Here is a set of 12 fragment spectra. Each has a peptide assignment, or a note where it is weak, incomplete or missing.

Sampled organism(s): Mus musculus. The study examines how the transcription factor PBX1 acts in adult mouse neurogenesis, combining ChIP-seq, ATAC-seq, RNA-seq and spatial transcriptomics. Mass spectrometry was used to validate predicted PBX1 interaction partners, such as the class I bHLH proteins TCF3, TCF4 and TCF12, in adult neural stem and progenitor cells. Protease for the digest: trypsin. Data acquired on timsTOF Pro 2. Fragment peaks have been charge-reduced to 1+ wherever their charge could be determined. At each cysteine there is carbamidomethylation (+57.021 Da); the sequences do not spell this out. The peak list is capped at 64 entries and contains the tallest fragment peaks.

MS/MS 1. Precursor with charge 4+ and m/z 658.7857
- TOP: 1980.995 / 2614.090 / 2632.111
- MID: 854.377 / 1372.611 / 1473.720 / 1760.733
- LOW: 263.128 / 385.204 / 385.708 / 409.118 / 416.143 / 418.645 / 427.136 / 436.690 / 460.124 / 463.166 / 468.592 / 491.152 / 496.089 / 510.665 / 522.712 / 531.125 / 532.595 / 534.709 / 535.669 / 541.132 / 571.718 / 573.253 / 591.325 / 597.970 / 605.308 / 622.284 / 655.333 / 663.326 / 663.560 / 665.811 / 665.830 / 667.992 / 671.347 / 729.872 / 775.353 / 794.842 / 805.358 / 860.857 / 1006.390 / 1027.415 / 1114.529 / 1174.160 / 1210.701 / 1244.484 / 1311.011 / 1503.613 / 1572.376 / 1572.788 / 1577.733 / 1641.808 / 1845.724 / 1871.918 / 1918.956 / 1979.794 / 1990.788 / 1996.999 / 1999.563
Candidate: QKFHDSEGDDTEETEDYRQFR
Estimated confidence: strong, 90%
Alternatives: none found
Modifications: none
Elemental formula: C110H158N32O44
Calculated mass: 2631.1110 Da
Cleavages seen: 6 of 20
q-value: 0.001
Residues the ladder does not order: Q1-E7, G8-D9, D10-T11, T14-D16, Y17-R21
Ion assignments:
385.204,y5 2+
436.690,b7 2+
522.712,b9 2+
571.718,b10-NH3 2+
622.284,y9 2+
794.842,y12 2+
854.377,b7-H2O
1027.415,b9-NH3
1114.529,y8
1372.611,y10
1760.733,y14
1845.724,b16-H2O
2632.111,precursor

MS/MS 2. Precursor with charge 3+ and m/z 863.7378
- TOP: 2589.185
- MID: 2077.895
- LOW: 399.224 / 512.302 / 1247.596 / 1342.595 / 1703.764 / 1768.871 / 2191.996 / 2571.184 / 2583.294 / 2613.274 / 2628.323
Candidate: LDGLLCDVTLM(+15.99)PGDTDDAYPVHR
Estimated confidence: weak, 60%
Alternatives: none found
Ion assignments:
399.224,b4
512.302,b5
1247.596,b11
1342.595,y12
1703.764,y15
2077.895,y18
2589.185,precursor

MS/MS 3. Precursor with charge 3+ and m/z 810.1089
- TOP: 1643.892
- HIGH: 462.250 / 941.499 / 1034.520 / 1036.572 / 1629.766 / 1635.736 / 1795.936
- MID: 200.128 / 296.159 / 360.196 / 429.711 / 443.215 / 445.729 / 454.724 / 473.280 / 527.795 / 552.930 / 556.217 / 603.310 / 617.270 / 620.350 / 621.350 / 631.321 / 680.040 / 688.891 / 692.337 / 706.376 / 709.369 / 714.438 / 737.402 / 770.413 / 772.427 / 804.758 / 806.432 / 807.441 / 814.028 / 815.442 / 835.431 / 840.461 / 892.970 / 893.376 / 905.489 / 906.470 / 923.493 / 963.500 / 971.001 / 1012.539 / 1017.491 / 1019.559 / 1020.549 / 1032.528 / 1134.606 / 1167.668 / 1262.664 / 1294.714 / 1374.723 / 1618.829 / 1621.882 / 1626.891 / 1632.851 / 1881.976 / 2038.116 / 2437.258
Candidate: QIAAQTNLTLLQVNNWFINAR
Estimated confidence: strong, 90%
Alternatives: none found
Modifications: none
Elemental formula: C109H174N32O31
Calculated mass: 2427.3023 Da
Cleavages seen: 9 of 20
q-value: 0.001
Residues the ladder does not order: Q1-L8, Q12-V13, N19-R21
Ion assignments:
296.159,b3-NH3
360.196,y3
473.280,y4
620.350,y5
631.321,y10 2+
709.369,b7-H2O
806.432,y6
840.461,b8
923.493,b9-H2O
941.499,b9
1017.491,y8-NH3
1034.520,y8
1036.572,b10-H2O
1167.668,b11
1374.723,y11

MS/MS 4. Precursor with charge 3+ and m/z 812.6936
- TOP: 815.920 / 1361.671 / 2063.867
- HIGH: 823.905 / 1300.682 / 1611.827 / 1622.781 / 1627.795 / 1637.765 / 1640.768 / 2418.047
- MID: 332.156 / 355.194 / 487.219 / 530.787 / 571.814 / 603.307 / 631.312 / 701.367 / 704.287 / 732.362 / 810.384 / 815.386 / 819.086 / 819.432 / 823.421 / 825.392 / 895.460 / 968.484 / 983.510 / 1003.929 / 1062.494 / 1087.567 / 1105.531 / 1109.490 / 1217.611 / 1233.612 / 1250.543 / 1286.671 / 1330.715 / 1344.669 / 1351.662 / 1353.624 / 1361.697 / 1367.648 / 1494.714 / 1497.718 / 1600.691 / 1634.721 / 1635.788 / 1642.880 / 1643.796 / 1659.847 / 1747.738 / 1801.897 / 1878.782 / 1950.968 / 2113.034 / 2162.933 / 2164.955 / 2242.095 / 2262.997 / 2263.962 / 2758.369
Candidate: TATVGGAMM(+15.99)GSTHIYDM(+15.99)STVMSR
Estimated confidence: weak, 45%
Alternatives: TATVGGAMMGSTHIYDM(+15.99)STVM(+15.99)SR, very weak, 15%; TATVGGAMM(+15.99)GSTHIYDMSTVM(+15.99)SR, very weak, 10%; TATVGGAM(+15.99)MGSTHIYDM(+15.99)STVMSR, very weak, 10%
Too few site-determining ions to place the modification firmly.
Ion assignments (best match):
332.156,y6-NH3 2+
355.194,b4-H2O
1003.929,y18 2+
1600.691,y14
1747.738,y15
1878.782,y16
2063.867,y19
2162.933,y20
2263.962,y21

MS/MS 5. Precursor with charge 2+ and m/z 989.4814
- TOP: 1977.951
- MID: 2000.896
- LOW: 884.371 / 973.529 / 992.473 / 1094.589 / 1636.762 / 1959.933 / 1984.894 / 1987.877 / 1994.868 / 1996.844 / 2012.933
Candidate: QSDSPNSPAPPLQVDSNPK
Estimated confidence: weak, 60%
Alternatives: none found
Ion assignments:
884.371,b9
1094.589,y10
1977.951,precursor

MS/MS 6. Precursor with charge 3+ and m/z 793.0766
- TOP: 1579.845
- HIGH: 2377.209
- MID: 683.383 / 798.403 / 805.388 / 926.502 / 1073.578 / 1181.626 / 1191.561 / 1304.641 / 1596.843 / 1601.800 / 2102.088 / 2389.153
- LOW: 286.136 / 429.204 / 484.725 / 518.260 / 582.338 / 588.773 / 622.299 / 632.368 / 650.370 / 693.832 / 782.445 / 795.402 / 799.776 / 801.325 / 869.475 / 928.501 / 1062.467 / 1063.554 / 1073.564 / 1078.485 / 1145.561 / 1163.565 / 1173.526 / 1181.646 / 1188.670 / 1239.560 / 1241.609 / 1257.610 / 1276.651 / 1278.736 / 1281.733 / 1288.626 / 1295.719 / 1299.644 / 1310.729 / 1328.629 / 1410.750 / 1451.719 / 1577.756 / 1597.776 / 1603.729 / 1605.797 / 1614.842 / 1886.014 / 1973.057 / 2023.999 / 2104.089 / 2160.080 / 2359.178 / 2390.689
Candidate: FQESNDKTQLIFGSVTNIHAK
Estimated confidence: very strong, 99%
Alternatives: none found
Modifications: none
Elemental formula: C105H165N29O34
Calculated mass: 2376.2074 Da
Cleavages seen: 12 of 20
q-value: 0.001
Residues the ladder does not order: F1-Q2, N5-Q9, N17-H19, A20-K21
Ion assignments:
582.338,y5
650.370,y12 2+
683.383,y6
782.445,y7
798.403,b14 2+
869.475,y8
926.502,y9
1073.578,y10
1078.485,b9
1163.565,a10
1191.561,b10
1276.651,a11
1281.733,y12-H2O
1304.641,b11
1410.750,y13-NH3
1451.719,b12
1577.756,b14-H2O
1886.014,y17
1973.057,y18
2102.088,y19
2160.080,b19
2377.209,precursor

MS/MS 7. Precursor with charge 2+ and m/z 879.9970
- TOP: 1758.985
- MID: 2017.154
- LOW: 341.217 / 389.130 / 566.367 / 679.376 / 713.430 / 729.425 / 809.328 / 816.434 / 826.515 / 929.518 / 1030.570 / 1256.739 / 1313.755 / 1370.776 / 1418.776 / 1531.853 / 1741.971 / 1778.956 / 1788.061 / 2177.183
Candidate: LNLQFLTLHDYLLR
Estimated confidence: strong, 90%
Alternatives: none found
Modifications: none
Elemental formula: C83H131N21O21
Calculated mass: 1757.9828 Da
Cleavages seen: 6 of 13
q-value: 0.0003
Residues the ladder does not order: L1-N2, Q4-L6, D10-R14
Ion assignments:
341.217,b3
679.376,y5
729.425,b6
816.434,y6
929.518,y7
1030.570,y8
1418.776,y11
1531.853,y12
1758.985,precursor

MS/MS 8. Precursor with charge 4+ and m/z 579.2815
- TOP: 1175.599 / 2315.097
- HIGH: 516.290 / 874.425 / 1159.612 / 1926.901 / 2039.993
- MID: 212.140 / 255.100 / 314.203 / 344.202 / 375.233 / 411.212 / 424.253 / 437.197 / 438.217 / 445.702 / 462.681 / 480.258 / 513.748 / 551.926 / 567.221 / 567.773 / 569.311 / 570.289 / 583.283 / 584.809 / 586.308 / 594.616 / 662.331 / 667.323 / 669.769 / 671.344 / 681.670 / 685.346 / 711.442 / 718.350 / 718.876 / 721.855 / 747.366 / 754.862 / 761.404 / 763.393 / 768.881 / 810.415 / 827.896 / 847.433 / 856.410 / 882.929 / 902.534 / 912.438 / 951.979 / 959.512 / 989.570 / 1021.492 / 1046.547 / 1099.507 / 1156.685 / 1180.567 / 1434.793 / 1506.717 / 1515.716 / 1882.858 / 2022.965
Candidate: SWLFQHLMHPYPTEDEKR
Estimated confidence: strong, 90%
Alternatives: none found
Modifications: none
Elemental formula: C106H152N28O29S
Calculated mass: 2313.1001 Da
Cleavages seen: 5 of 17
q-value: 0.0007
Residues the ladder does not order: S1-Q5, L7-H9, P10-Y11, P12-D15, E16-R18
Ion assignments:
513.748,b8-NH3 2+
567.773,y9 2+
662.331,b5
856.410,y7-H2O
874.425,y7
1180.567,b9
1515.716,y12
1882.858,b15
2022.965,y16-H2O

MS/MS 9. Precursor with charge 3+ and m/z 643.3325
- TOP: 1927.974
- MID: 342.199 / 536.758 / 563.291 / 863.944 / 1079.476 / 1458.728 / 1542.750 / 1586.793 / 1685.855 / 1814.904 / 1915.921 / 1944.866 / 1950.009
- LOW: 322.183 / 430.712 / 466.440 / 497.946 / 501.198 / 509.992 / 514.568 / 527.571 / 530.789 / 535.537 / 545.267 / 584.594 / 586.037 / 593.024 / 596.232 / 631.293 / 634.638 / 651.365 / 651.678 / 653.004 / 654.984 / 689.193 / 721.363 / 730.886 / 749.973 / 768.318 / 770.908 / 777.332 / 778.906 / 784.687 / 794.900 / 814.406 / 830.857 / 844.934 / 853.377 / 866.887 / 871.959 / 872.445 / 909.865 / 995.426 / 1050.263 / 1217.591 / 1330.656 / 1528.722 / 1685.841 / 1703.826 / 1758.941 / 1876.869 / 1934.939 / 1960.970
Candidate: LEVQQLQADRDSLQER
Estimated confidence: strong, 90%
Alternatives: none found
Modifications: none
Elemental formula: C79H134N26O30
Calculated mass: 1926.9759 Da
Cleavages seen: 7 of 15
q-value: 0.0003
Residues the ladder does not order: A8-R16
Ion assignments:
342.199,b3
536.758,y9-NH3 2+
545.267,y9 2+
721.363,y12-NH3 2+
1217.591,y10
1330.656,y11
1458.728,y12
1586.793,y13
1685.855,y14
1814.904,y15
1927.974,precursor

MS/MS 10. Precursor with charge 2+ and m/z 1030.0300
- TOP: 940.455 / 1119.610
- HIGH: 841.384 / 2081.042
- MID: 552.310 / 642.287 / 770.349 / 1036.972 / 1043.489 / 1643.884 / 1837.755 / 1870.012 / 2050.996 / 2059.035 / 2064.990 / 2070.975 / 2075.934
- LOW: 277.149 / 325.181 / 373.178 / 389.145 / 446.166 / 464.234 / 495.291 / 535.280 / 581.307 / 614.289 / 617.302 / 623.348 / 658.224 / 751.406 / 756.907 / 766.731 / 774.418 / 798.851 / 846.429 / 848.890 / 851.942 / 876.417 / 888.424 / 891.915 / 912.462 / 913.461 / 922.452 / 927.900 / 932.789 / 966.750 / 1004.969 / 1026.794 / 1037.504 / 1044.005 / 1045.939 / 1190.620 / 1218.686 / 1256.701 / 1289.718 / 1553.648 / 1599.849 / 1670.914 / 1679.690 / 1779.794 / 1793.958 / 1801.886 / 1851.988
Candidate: (+42.01)-M(+15.99)QAGPVQAVPPPPPVATESK
Estimated confidence: very strong, 99%
Alternatives: none found
Modifications: acetylation on the N-terminus and oxidation on M1
Elemental formula: C91H147N23O29S
Calculated mass: 2058.0456 Da
Cleavages seen: 10 of 19
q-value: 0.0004
Residues the ladder does not order: Q2-A3, P5-V6, P11-V15, T17-K20
Ion assignments:
389.145,b3
446.166,b4
464.234,y4
495.291,int. PVQAV
535.280,y5
617.302,y6-NH3
642.287,b6
770.349,b7
841.384,b8
912.462,a9
913.461,a9 iso1
922.452,b9-H2O
940.455,b9
1037.504,b10
1119.610,y11
1218.686,y12
1289.718,y13
1670.914,y17
1851.988,y19-H2O
1870.012,y19

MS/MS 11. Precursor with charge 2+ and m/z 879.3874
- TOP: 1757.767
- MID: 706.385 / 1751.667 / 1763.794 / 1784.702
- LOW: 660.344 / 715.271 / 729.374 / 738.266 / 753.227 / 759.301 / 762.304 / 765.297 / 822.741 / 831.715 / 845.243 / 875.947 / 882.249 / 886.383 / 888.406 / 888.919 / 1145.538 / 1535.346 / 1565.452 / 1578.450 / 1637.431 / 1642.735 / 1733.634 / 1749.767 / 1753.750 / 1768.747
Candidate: DCSHIGSLACQEPAGR
Estimated confidence: weak, 60%
Alternatives: none found
Ion assignments:
888.406,y8
1145.538,y11
1642.735,y15
1757.767,precursor

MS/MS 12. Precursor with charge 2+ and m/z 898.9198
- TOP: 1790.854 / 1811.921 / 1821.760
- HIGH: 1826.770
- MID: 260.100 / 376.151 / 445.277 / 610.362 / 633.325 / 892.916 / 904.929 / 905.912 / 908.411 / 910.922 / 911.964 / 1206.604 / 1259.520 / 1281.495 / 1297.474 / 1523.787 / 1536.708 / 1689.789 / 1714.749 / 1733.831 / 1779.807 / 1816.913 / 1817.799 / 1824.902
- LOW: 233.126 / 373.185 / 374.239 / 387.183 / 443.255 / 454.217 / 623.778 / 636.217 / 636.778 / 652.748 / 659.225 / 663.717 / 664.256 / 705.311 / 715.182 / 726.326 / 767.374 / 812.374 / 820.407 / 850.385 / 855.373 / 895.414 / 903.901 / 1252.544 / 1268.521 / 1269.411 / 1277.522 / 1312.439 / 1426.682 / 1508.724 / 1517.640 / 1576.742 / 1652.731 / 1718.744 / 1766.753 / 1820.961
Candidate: M(+15.99)IDSVM(+15.99)NCQQLANLK
Estimated confidence: strong, 90%
Alternatives: none found
Modifications: oxidation on M1 and oxidation on M6
Elemental formula: C72H125N21O26S3
Calculated mass: 1795.8267 Da
Cleavages seen: 4 of 14
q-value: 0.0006
Residues the ladder does not order: M1-I2, S4-L11, N13-K15
Ion assignments:
374.239,y3
376.151,b3
445.277,y4
1536.708,y13